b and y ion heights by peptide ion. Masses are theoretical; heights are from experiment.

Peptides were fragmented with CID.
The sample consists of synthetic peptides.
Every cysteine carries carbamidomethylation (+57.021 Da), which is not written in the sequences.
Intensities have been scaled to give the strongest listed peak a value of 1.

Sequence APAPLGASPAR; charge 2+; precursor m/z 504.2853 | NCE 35
  169.097 | 0.159 b2
  175.119 | 0.013 y1
  240.134 | 0.246 b3
  246.156 | 0.003 y2
  251.143 | 0.001 y5^2+
  279.653 | 0.002 y6^2+
  336.195 | 0.021 y7^2+
  337.187 | 0.016 b4
  343.209 | 0.066 y3
  384.722 | 0.914 y8^2+
  420.240 | 0.634 y9^2+
  430.241 | 0.150 y4
  450.271 | 0.126 b5
  468.767 | 0.283 y10^2+
  501.278 | 0.003 y5
  507.293 | 0.002 b6
  558.299 | 0.469 y6
  578.330 | 0.066 b7
  665.362 | 0.020 b8
  671.383 | 0.134 y7
  762.414 | 0.001 b9
  768.436 | 1.000 y8
  833.452 | 0.018 b10
  839.473 | 0.254 y9
  936.526 | 0.007 y10

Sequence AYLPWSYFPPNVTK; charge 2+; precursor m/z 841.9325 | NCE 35
  235.108 | 0.001 b2
  248.160 | 0.004 y2
  347.229 | 0.005 y3
  348.192 | 0.024 b3
  445.245 | 0.004 b4
  461.272 | 0.002 y4
  483.258 | 0.001 y8^2+
  558.325 | 0.014 y5
  619.814 | 0.005 y10^2+
  631.324 | 0.023 b5
  655.377 | 0.316 y6
  668.340 | 1.000 y11^2+
  718.356 | 0.034 b6
  724.882 | 0.234 y12^2+
  802.446 | 0.129 y7
  806.414 | 0.003 y13^2+
  881.419 | 0.058 b7
  965.509 | 0.062 y8
  1028.488 | 0.181 b8
  1052.541 | 0.071 y9
  1125.540 | 0.010 b9
  1222.593 | 0.001 b10
  1238.620 | 0.014 y10
  1335.673 | 0.169 y11
  1336.636 | 0.144 b11
  1435.704 | 0.025 b12
  1448.757 | 0.005 y12
  1536.752 | 0.012 b13

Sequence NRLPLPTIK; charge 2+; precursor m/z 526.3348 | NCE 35
  241.148 | 0.004 b4^2+
  260.197 | 0.133 y2
  271.151 | 0.109 b2
  334.721 | 0.002 y6^2+
  361.245 | 0.042 y3
  384.235 | 0.087 b3
  391.263 | 0.004 y7^2+
  396.740 | 0.125 b7^2+
  453.282 | 0.062 b8^2+
  458.297 | 0.491 y4
  469.313 | 0.034 y8^2+
  481.288 | 0.018 b4
  571.381 | 0.024 y5
  594.372 | 1.000 b5
  668.434 | 0.196 y6
  691.425 | 0.031 b6
  781.518 | 0.172 y7
  792.473 | 0.550 b7
  905.557 | 0.583 b8
  937.619 | 0.003 y8

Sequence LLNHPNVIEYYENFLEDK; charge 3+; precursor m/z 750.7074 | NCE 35
  227.175 | 0.007 b2
  252.637 | 0.002 y4^2+
  262.140 | 0.141 y2
  341.218 | 0.010 b3
  345.190 | 0.004 b6^2+
  391.182 | 0.322 y3
  394.724 | 0.051 b7^2+
  447.714 | 0.023 y7^2+
  451.266 | 0.111 b8^2+
  478.277 | 0.018 b4
  504.266 | 0.243 y4
  515.788 | 0.348 b9^2+
  529.245 | 0.175 y8^2+
  575.330 | 0.008 b5
  597.319 | 0.697 b10^2+
  610.777 | 0.502 y9^2+
  651.335 | 0.178 y5
  675.298 | 0.179 y10^2+
  678.851 | 0.772 b11^2+
  689.373 | 0.019 b6
  731.840 | 0.113 y11^2+
  743.372 | 0.130 b12^2+
  765.378 | 0.610 y6
  781.375 | 0.013 y12^2+
  788.441 | 0.239 b7
  800.394 | 0.236 b13^2+
  873.928 | 0.589 b14^2+
  894.420 | 0.777 y7
  901.525 | 0.235 b8
  930.470 | 1.000 b15^2+
  955.452 | 0.001 y15^2+
  994.991 | 0.652 b16^2+
  1012.473 | 0.045 y16^2+
  1030.568 | 0.405 b9
  1052.505 | 0.241 b17^2+
  1057.484 | 0.523 y8
  1193.631 | 0.201 b10
  1220.547 | 0.230 y9
  1349.590 | 0.168 y10
  1356.695 | 0.022 b11
  1485.737 | 0.003 b12